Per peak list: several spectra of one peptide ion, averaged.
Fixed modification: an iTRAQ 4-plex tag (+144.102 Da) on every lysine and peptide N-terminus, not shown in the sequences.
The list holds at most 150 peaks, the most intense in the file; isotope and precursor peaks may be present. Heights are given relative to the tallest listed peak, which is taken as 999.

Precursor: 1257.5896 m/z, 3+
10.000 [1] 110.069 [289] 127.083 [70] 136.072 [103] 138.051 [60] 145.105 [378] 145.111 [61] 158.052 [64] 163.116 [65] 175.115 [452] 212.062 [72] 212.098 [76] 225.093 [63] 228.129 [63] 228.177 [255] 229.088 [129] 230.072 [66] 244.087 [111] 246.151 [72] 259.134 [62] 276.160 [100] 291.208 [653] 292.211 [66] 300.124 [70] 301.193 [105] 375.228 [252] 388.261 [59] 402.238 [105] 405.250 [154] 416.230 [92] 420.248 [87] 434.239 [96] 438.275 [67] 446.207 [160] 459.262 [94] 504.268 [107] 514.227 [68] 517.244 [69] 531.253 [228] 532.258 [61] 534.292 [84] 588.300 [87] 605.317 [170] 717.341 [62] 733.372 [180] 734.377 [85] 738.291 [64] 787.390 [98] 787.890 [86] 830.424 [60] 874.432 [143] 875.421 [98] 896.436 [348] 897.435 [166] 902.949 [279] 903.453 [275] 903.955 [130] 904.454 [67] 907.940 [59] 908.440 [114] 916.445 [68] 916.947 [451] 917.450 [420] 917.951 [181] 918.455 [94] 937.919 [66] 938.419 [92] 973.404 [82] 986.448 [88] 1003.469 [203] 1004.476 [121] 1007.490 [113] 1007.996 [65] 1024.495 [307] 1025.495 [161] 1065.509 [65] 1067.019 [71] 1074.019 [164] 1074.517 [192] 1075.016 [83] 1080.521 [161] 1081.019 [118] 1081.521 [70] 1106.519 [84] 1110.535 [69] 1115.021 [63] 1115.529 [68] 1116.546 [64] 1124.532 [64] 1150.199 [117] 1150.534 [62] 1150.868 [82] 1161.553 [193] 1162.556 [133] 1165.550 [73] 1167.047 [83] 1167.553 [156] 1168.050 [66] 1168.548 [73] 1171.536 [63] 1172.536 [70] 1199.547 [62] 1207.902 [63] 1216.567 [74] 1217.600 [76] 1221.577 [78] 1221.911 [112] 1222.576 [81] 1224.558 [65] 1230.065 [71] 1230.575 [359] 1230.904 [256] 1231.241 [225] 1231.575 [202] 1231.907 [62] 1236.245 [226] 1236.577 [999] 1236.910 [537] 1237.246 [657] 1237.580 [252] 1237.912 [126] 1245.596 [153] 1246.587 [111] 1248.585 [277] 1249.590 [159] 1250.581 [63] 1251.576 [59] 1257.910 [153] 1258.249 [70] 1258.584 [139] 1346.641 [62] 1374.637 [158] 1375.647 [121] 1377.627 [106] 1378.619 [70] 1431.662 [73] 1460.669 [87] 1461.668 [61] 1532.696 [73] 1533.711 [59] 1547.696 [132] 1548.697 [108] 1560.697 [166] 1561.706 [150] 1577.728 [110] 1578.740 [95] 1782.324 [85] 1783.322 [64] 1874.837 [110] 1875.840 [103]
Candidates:
  DRDTLEEIEEGEKPTESM(+15.99)ESHQYQTEVTR	0.99
Mods: oxidation on M18; Chemical formula: C150[13C]6H248N42[15N]2O62S; Calculated mass: 3769.7468 Da; Bond coverage: 21 of 28; Residues the ladder does not order: D1-R2, T4-E6, I8-E9, P14-E16, S17-M18
Peak annotations: imm. H at 110.069, imm. Y at 136.072, whole tag at 145.105, y1 at 175.115, int(SH) at 225.093, y2-NH3 at 259.134, y2 at 276.160, y3 at 375.228, int(EK) at 402.238, b2 at 416.230, int(GEK) at 459.262, y4 at 504.268, b3-NH3 at 514.227, b3 at 531.253, b3 13C at 532.258, y5-NH3 at 588.300, y5 at 605.317, y6 at 733.372, y6 13C at 734.377, b6 at 874.432, b6 13C at 875.421, y7 at 896.436, y7 13C at 897.435, b13-H2O++ at 907.940, b13-NH3++ at 908.440, b13++ at 916.947, b13++ 13C at 917.450, b13++ 13C2 at 917.951, b13++ 13C3 at 918.455, b7-NH3 at 986.448, b7 at 1003.469, b7 13C at 1004.476, y8 at 1024.495, y8 13C at 1025.495, b16++ at 1080.521, b16++ 13C at 1081.019, b16++ 13C2 at 1081.521, b17-H2O++ at 1115.021, b17-H2O++ 13C at 1115.529, y9 at 1161.553, y9 13C at 1162.556, a9 at 1217.600, y10-H2O at 1230.575, y10-H2O 13C at 1231.575, precursor-CH4SO+++ at 1236.245, b9 at 1245.596, b9 13C at 1246.587, y10 at 1248.585, y10 13C at 1249.590, y10 13C2 at 1250.581, y10 13C3 at 1251.576, a10 at 1346.641, b10 at 1374.637, b10 13C at 1375.647, y11 at 1377.627, y11 13C at 1378.619, b11 at 1431.662, y12-CH4SO at 1460.669, y12-CH4SO 13C at 1461.668, a12 at 1532.696, a12 13C at 1533.711, y13-CH4SO at 1547.696, y13-CH4SO 13C at 1548.697, b12 at 1560.697, b12 13C at 1561.706, y16-CH4SO at 1874.837, y16-CH4SO 13C at 1875.840

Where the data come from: organism=Plasmodium falciparum. The peptide ions were fragmented by HCD.